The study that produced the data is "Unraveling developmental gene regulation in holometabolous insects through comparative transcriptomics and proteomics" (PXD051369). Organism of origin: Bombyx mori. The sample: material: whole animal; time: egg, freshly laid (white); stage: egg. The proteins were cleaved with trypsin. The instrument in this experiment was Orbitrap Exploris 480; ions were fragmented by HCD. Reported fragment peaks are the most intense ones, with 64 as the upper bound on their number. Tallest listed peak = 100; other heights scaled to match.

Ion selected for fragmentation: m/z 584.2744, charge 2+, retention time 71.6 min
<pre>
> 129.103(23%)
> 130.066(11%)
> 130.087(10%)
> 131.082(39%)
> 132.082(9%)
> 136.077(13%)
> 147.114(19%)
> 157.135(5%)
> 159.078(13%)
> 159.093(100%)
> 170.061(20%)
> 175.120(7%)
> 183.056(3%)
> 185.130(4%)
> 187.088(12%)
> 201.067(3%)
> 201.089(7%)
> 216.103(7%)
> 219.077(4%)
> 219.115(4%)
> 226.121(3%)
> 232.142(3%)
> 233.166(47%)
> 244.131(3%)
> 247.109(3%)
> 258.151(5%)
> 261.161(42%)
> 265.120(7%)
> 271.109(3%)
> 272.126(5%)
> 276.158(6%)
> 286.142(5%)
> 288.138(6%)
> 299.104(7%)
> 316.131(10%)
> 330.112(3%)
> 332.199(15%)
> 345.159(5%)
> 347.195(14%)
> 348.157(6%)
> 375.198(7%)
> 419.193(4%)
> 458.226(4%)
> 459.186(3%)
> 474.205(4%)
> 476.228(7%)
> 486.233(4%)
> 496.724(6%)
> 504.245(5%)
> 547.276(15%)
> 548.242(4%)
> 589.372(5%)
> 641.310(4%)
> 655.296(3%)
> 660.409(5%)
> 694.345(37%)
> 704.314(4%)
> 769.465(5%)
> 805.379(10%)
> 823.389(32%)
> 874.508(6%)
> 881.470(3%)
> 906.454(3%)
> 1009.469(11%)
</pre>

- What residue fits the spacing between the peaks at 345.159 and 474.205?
  Taking the difference yields 129.046, in agreement with glutamate (E), residue mass 129.043.

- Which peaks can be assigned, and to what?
  147.114: y1 +K
276.158: y2 +E
347.195: y3 +A
547.276: y5 +AE
694.345: y6 +F
823.389: y7 +E
1009.469: y8 +W
159.078: b2 +SA
345.159: b3 +W
474.205: b4 +E
129.103: y1-H2O
130.087: y1-NH3
458.226: y4-H2O
805.379: y7-H2O
496.724: y8-NH3^2
131.082: a2
201.089: internal AE
219.115: internal FA
272.126: internal AEA
288.138: internal WE-CO
316.131: internal WE
348.157: internal EFA
419.193: internal FAEA
159.093: imm. W

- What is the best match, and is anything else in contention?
  SAWEFAEAEK
Est. probability: 99%

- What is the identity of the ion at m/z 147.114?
  The peak at m/z 147.114 is y1: the last residue (K), charge 1+.